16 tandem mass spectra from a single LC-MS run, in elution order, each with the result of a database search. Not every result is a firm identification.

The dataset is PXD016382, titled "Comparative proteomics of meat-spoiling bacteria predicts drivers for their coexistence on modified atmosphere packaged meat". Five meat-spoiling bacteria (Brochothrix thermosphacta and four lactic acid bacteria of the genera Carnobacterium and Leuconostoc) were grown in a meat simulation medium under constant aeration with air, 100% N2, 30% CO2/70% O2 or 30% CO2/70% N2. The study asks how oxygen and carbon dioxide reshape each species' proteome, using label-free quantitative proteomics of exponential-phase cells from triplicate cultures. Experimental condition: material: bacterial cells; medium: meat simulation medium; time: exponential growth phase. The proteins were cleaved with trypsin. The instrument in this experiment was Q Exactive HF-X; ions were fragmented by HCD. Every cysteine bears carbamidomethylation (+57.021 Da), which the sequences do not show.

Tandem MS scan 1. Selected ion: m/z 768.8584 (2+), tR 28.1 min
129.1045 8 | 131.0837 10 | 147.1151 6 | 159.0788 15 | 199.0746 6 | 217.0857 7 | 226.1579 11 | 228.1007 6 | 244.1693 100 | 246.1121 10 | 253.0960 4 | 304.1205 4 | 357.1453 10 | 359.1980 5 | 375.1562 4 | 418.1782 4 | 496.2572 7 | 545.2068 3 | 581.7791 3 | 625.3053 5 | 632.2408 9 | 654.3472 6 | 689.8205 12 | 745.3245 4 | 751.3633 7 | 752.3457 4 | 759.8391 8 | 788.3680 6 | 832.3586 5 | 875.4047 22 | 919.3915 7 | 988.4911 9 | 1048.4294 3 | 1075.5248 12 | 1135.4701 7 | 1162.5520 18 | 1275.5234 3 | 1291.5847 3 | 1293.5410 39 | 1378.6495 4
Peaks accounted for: 147.1151 y1 +K; 244.1693 y2 +P; 359.1980 y3 +D; 496.2572 y4 +H; 625.3053 y5 +E; 788.3680 y6 +Y; 875.4047 y7 +S; 988.4911 y8 +L; 1075.5248 y9 +S; 1162.5520 y10 +S; 581.7791 y10 2+; 689.8205 y12 2+ +SE; 159.0788 b2 +SA; 246.1121 b3 +S; 375.1562 b4 +E; 1293.5410 b12; 129.1045 y1-H2O; 226.1579 y2-H2O; 228.1007 b3-H2O; 357.1453 b4-H2O; 1275.5234 b12-H2O; 131.0837 a2; 199.0746 int(SE-H2O); 217.0857 int(SE); 253.0960 int(HD); 304.1205 int(SES); 545.2068 int(YEHD)
First choice: SASESSLSYEHDPK 99%
Matched intensity: 83% | Observed mass: 1535.702 Da

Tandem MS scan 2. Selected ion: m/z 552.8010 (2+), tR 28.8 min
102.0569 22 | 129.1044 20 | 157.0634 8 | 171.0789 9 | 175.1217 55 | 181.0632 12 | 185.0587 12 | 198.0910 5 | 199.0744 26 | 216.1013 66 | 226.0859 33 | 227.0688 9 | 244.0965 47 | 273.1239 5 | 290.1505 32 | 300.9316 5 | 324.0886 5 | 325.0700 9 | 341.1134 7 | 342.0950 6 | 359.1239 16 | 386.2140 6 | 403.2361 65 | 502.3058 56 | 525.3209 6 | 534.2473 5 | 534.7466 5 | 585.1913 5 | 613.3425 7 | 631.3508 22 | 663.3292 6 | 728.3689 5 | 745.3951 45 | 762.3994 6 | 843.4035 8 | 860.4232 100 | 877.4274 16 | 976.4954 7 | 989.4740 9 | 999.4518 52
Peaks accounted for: 175.1217 y1 +R; 663.3292 y6; 762.3994 y7 +V; 877.4274 y8 +D; 976.4954 y9 +V
First choice: KVDVYNPGGR 90%
Matched intensity: 11% | Protein's organism: Brochothrix thermosphacta | Observed mass: 1103.587 Da
Looks chimeric with: NEDNEVIDR (2+, m/z 552.26): 244.0965 b2; 290.1505 y2; 359.1239 b3; 403.2361 y3; 502.3058 y4; 631.3508 y5; 745.3951 y6; 860.4232 y7

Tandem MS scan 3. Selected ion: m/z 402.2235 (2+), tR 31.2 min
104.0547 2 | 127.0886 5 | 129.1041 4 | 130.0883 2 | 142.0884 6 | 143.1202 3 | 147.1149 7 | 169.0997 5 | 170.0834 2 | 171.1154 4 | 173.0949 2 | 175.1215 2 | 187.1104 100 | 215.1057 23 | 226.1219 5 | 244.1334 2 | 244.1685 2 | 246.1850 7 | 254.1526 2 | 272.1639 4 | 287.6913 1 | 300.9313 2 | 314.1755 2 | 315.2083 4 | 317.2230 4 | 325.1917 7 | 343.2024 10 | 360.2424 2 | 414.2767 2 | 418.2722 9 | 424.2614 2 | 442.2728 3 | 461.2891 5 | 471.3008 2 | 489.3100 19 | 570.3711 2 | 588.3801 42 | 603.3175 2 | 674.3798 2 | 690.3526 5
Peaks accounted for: 175.1215 y1 +R; 603.3175 y5; 690.3526 y6 +S; 272.1639 b3 +ISA; 254.1526 b3-H2O; 244.1685 a3
First choice: ISADLER 90%
Matched intensity: 5% | Protein's organism: Brochothrix thermosphacta | Observed mass: 802.432 Da

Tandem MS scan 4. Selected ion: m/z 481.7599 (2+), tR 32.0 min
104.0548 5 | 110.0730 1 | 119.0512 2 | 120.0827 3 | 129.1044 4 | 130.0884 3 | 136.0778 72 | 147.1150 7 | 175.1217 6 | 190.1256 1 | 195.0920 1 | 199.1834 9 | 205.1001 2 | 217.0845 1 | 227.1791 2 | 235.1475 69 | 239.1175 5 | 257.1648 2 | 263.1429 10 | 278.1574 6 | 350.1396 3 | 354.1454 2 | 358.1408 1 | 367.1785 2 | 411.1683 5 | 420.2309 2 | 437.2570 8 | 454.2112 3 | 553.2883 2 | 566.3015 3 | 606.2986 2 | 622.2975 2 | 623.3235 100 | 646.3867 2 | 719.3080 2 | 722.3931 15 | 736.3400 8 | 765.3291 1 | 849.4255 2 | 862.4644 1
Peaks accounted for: 147.1150 y1 +K; 622.2975 y6; 736.3400 y7 +N; 849.4255 y8 +L; 227.1791 b2 +LL; 129.1044 y1-H2O; 130.0884 y1-NH3; 719.3080 y7-NH3; 437.2570 b5-H2O; 566.3015 b6-H2O; 199.1834 a2; 104.0548 Imm-M
First choice: LLNGGEMTK 90%
Matched intensity: 14% | Protein's organism: Brochothrix thermosphacta | Observed mass: 961.505 Da

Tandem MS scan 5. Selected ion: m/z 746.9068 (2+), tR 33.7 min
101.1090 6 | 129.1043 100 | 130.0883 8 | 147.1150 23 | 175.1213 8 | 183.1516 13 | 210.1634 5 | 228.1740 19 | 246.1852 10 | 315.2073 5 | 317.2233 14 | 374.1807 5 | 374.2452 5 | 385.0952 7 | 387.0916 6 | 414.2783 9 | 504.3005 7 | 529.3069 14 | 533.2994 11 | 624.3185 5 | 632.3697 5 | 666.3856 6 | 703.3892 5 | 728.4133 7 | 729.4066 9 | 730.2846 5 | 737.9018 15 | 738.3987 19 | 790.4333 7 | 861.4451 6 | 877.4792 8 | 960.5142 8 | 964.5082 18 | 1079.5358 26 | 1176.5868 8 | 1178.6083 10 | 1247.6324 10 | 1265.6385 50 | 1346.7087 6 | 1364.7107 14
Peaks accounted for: 147.1150 y1 +K; 246.1852 y2 +V; 317.2233 y3 +A; 533.2994 y5 +TD; 632.3697 y6 +V; 877.4792 y9 +SSA; 964.5082 y10 +S; 1079.5358 y11 +D; 1178.6083 y12 +V; 1265.6385 y13 +S; 1364.7107 y14 +V; 228.1740 b2 +KV; 315.2073 b3 +S; 414.2783 b4 +V; 529.3069 b5 +D; 861.4451 b9; 960.5142 b10 +V; 1176.5868 b12 +TD; 1247.6324 b13 +A; 624.3185 b13 2+; 1346.7087 b14 +V; 129.1043 y1-H2O; 130.0883 y1-NH3; 210.1634 b2-H2O; 101.1090 a1; 737.9018 p-H2O 2+; 738.3987 p-NH3 2+
First choice: KVSVDSSSAVTDAVK 99%
Matched intensity: 83% | Protein's organism: Brochothrix thermosphacta | Observed mass: 1491.799 Da

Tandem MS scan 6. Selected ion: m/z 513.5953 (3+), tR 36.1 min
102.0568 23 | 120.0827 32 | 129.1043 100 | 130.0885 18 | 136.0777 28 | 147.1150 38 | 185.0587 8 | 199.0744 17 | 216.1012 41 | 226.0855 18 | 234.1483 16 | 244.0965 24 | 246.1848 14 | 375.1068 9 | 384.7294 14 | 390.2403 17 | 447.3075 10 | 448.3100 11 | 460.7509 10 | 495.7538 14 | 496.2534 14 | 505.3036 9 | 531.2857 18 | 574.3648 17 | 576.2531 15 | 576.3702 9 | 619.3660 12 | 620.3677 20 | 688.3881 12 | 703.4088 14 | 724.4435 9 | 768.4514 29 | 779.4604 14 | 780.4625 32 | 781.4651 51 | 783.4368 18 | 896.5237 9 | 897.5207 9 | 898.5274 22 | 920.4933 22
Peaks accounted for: 147.1150 y1 +K; 234.1483 y2 +S; 390.2403 y4 +GV; 574.3648 y6 +AL; 703.4088 y7 +E; 576.2531 b5; 129.1043 y1-H2O; 130.0885 y1-NH3; 102.0568 Imm-E; 136.0777 Imm-Y
First choice: M(+15.99)ANKDPYEALGVSK 90%
Matched intensity: 35% | Protein's organism: Brochothrix thermosphacta | Observed mass: 1537.764 Da

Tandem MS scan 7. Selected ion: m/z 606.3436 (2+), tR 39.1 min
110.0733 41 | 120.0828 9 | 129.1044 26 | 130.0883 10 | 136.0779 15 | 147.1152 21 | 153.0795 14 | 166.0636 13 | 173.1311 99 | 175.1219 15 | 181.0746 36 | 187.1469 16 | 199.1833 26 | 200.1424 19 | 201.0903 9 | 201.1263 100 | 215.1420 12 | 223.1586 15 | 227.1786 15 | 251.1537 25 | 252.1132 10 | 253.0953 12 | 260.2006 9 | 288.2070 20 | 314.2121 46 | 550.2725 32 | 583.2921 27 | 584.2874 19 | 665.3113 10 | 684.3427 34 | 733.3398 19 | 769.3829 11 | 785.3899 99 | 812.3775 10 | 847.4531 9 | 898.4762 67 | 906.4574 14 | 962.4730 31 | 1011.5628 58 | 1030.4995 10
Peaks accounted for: 175.1219 y1 +R; 583.2921 y5; 684.3427 y6 +T; 785.3899 y7 +T; 898.4762 y8 +I; 1011.5628 y9 +I; 201.1263 b2 +TV; 314.2121 b3 +I; 173.1311 a2; 187.1469 int(IT-CO); 199.1833 int(II-CO); 215.1420 int(IT); 227.1786 int(II); 136.0779 Imm-Y
First choice: TVIITTGTYSR 99%
Matched intensity: 58% | Protein's organism: Brochothrix thermosphacta | Observed mass: 1210.673 Da

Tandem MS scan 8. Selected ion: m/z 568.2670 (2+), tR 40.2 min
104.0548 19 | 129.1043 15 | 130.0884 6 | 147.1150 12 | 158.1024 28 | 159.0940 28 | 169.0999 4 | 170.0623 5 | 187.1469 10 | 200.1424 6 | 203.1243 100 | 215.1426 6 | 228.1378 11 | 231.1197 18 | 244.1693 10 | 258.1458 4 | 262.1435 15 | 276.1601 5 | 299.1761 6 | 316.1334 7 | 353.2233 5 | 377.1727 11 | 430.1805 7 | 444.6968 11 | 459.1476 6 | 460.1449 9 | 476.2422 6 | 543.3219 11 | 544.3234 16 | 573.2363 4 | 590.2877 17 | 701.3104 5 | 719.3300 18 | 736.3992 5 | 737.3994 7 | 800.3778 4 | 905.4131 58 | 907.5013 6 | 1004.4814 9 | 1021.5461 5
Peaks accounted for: 147.1150 y1 +K; 262.1435 y2 +D; 377.1727 y3 +D; 476.2422 y4 +V; 590.2877 y5 +N; 719.3300 y6 +E; 905.4131 y7 +W; 1004.4814 y8 +V; 231.1197 b2 +MV; 129.1043 y1-H2O; 130.0884 y1-NH3; 444.6968 y7-NH3 2+; 203.1243 a2; 316.1334 int(WE); 430.1805 int(WEN); 104.0548 Imm-M; 159.0940 Imm-W
First choice: MVWENVDDK 99%
Matched intensity: 67% | Protein's organism: Brochothrix thermosphacta | Observed mass: 1134.519 Da

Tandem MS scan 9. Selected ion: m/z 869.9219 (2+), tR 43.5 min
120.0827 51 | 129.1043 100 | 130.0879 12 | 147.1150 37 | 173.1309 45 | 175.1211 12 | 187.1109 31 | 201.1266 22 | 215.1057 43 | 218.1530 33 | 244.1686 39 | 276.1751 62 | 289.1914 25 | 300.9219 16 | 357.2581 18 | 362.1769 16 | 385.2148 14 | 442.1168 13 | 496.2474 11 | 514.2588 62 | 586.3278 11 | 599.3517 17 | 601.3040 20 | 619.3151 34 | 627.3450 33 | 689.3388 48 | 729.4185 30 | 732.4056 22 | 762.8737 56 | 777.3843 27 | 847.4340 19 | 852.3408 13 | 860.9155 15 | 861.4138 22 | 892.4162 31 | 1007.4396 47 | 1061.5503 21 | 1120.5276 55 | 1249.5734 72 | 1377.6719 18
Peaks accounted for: 147.1150 y1 +K; 218.1530 y2 +A; 289.1914 y3 +A; 777.3843 y8; 892.4162 y9 +D; 1007.4396 y10 +D; 1120.5276 y11 +L; 1249.5734 y12 +E; 1377.6719 y13 +K; 689.3388 y13 2+; 762.8737 y14 2+ +F; 215.1057 b2 +DV; 362.1769 b3 +F; 619.3151 b5 +KE; 732.4056 b6 +L; 847.4340 b7 +D; 129.1043 y1-H2O; 130.0879 y1-NH3; 201.1266 y2-NH3; 601.3040 b5-H2O; 187.1109 a2; 860.9155 p-H2O 2+; 861.4138 p-NH3 2+; 276.1751 int(FK); 120.0827 Imm-F
First choice: DVFKELDDSENSAAAK 99%
Matched intensity: 72% | Observed mass: 1737.829 Da

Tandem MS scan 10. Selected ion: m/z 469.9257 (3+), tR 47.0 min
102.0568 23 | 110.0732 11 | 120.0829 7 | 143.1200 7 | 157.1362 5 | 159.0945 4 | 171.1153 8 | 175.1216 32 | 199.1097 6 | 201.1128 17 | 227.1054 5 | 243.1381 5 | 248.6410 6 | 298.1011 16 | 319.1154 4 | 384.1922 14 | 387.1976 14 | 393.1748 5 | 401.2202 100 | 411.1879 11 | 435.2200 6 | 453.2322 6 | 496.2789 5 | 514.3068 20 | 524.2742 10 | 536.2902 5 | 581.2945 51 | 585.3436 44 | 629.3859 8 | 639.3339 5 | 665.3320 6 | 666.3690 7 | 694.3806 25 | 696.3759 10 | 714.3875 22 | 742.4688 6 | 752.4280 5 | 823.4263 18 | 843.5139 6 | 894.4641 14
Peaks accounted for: 175.1216 y1 +R; 401.2202 y3 +PE; 201.1128 y3 2+; 514.3068 y4 +L; 585.3436 y5 +A; 714.3875 y6 +E; 298.1011 b2 +HC; 411.1879 b3 +L; 524.2742 b4 +I; 581.2945 b5 +G; 694.3806 b6 +L; 823.4263 b7 +E; 894.4641 b8 +A; 384.1922 y3-NH3; 696.3759 y6-H2O; 393.1748 b3-H2O; 496.2789 a4; 143.1200 int(IG-CO); 171.1153 int(IG); 199.1097 int(PE-CO); 227.1054 int(PE); 243.1381 int(LE); 102.0568 Imm-E; 110.0732 Imm-H
First choice: HCLIGLEALPER 99%
Matched intensity: 83% | Protein's organism: Brochothrix thermosphacta | Observed mass: 1406.755 Da

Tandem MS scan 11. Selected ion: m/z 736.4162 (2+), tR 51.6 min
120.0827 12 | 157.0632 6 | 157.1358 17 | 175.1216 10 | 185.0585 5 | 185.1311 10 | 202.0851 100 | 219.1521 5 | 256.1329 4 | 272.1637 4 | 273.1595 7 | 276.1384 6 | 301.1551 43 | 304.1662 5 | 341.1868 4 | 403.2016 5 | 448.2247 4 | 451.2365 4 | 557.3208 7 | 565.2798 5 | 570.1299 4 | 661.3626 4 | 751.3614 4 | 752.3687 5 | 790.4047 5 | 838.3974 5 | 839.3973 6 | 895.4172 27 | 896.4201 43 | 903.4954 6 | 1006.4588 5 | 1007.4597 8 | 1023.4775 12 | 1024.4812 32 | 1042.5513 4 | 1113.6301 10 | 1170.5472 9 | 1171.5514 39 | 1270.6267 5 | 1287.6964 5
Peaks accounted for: 661.3626 y7; 790.4047 y8 +E; 903.4954 y9 +L; 1113.6301 y11 +PL; 557.3208 y11 2+; 1287.6964 y13 +SS; 185.1311 b2 +AI; 272.1637 b3 +S; 341.1868 b4-H2O; 157.1358 a2
First choice: AISSPLLEASIDGAK 90%
Matched intensity: 14% | Protein's organism: Brochothrix thermosphacta | Observed mass: 1470.818 Da

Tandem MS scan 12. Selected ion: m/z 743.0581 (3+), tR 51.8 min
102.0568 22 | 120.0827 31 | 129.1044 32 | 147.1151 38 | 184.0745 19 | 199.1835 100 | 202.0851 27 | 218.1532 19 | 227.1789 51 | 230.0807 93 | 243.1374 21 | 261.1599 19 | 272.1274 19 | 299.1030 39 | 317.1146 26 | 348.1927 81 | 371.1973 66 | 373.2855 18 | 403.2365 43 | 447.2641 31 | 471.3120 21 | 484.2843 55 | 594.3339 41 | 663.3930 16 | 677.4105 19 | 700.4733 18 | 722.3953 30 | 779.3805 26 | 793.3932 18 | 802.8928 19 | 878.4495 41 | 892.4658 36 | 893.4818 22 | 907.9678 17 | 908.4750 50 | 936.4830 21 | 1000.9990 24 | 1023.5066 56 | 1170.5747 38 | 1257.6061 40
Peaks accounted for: 471.3120 y4; 802.8928 y14 2+; 907.9678 y16 2+ +PI; 936.4830 y17 2+ +G; 1000.9990 y18 2+ +E; 227.1789 b2 +LL; 199.1835 a2; 102.0568 Imm-E
First choice: LLEGPISLVEGM(+15.99)ENEEPAKR 60%
Observed mass: 2226.152 Da
Looks chimeric with: NDSFDWQFVSNK (2+, m/z 743.84): 147.1151 y1; 230.0807 b2; 261.1599 y2; 317.1146 b3; 348.1927 y3; 447.2641 y4; 594.3339 y5; 722.3953 y6; 908.4750 y7; 1023.5066 y8; 1170.5747 y9; 1257.6061 y10

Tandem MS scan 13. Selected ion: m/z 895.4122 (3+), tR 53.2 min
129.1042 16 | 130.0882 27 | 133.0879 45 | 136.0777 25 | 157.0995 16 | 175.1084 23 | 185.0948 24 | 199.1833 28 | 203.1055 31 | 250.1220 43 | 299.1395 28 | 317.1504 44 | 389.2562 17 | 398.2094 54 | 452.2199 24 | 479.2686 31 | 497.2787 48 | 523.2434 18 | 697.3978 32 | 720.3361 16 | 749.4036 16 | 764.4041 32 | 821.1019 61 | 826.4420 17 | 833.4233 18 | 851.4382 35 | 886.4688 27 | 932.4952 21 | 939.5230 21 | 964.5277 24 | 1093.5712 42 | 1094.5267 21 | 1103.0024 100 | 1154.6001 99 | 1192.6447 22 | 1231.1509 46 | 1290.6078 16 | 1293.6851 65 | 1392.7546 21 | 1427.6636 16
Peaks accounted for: 523.2434 y4; 1290.6078 y10; 1427.6636 y11 +H; 1103.0024 y18 2+; 203.1055 b2 +TT; 317.1504 b3 +N; 129.1042 y1-H2O; 130.0882 y1-NH3; 185.0948 b2-H2O; 299.1395 b3-H2O; 175.1084 a2; 136.0777 Imm-Y
First choice: TTNYPDDSYSLHTDFYQINMMK 90%
Matched intensity: 28% | Observed mass: 2683.215 Da

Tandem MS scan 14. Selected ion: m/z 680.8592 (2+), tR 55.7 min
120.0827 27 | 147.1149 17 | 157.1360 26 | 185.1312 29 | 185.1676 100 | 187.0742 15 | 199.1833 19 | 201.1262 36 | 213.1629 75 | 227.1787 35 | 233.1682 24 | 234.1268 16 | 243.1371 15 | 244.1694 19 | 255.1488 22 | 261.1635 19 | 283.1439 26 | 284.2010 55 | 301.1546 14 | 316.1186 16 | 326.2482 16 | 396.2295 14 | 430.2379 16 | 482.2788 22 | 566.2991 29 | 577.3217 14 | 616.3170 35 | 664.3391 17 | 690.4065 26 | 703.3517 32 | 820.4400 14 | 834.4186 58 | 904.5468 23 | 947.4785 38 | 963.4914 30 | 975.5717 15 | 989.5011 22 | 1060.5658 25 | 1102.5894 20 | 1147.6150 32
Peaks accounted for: 147.1149 y1 +K; 616.3170 y5; 703.3517 y6 +S; 947.4785 y8 +LM; 1060.5658 y9 +L; 301.1546 b4; 201.1262 y2-NH3; 283.1439 b4-H2O; 396.2295 b5-H2O; 326.2482 int(VLL)
First choice: GGSVLLMSPWDAK 90%
Matched intensity: 23% | Observed mass: 1359.704 Da

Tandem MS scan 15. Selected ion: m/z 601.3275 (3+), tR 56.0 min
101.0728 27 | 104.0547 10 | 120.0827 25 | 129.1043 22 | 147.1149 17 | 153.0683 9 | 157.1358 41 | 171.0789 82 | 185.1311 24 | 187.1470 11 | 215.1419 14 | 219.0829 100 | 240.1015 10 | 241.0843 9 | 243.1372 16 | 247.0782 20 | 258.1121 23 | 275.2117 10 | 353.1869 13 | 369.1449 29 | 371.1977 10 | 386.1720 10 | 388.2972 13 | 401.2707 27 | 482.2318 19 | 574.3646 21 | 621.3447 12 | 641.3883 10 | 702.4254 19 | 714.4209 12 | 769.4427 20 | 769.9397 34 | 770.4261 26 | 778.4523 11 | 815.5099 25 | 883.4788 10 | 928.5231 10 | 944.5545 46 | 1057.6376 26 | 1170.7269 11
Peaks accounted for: 147.1149 y1 +K; 275.2117 y2 +K; 388.2972 y3 +L; 574.3646 y5 +AD; 702.4254 y6 +Q; 815.5099 y7 +L; 944.5545 y8 +E; 1057.6376 y9 +I; 1170.7269 y10 +L; 714.4209 y12 2+ +EQ; 778.4523 y13 2+ +Q; 247.0782 b2 +DM; 129.1043 y1-H2O; 641.3883 y11-NH3 2+; 769.4427 y13-H2O 2+; 769.9397 y13-NH3 2+; 219.0829 a2; 215.1419 int(IE-CO); 240.1015 int(QE-H2O); 243.1372 int(IE); 258.1121 int(QE); 353.1869 int(EQL-H2O); 371.1977 int(EQL); 386.1720 int(QEQ); 101.0728 Imm-Q; 104.0547 Imm-M
First choice: DMQEQLIELQADLKK 99%
Matched intensity: 62% | Protein's organism: Brochothrix thermosphacta | Observed mass: 1800.961 Da

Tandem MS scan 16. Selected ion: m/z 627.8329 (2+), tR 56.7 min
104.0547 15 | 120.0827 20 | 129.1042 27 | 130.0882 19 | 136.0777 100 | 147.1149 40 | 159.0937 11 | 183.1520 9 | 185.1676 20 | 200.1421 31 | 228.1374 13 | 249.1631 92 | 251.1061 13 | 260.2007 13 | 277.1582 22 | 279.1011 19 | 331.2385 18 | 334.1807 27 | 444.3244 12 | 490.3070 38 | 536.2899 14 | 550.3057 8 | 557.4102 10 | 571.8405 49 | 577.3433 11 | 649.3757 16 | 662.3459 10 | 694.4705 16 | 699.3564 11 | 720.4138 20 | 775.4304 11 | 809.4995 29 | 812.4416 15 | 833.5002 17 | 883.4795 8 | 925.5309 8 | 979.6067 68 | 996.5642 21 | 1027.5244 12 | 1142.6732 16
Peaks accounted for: 147.1149 y1 +K; 1027.5244 y9; 228.1374 b2 +NI; 130.0882 y1-NH3; 200.1421 a2; 104.0547 Imm-M; 136.0777 Imm-Y
First choice: NIVAEMLSYSK 60%
Observed mass: 1253.651 Da